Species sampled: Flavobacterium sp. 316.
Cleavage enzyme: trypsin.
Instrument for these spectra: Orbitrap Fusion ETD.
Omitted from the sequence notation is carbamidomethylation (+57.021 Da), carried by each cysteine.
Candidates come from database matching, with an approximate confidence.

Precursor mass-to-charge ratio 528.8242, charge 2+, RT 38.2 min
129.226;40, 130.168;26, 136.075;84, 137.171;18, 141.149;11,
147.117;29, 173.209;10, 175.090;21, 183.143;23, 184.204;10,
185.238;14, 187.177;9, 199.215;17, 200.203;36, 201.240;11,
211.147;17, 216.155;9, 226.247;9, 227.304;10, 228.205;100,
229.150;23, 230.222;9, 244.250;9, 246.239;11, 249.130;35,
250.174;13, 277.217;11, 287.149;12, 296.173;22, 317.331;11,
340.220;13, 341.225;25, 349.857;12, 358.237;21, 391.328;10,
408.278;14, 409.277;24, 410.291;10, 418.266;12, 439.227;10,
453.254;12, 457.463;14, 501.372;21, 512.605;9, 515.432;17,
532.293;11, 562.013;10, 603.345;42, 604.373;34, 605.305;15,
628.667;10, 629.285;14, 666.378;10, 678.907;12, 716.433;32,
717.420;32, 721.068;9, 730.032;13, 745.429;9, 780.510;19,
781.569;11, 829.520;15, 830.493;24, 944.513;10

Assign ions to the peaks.
y1 147.117, y4 418.266, y5 532.293, y6 603.345, y7 716.433, y8 829.520, b3 341.225, y2-NH3 229.150

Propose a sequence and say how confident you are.
INIIANTAVK (confidence 99%)

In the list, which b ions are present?
b3.

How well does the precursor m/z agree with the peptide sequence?
A theoretical m/z of 528.8242 puts the error at 0.0 ppm.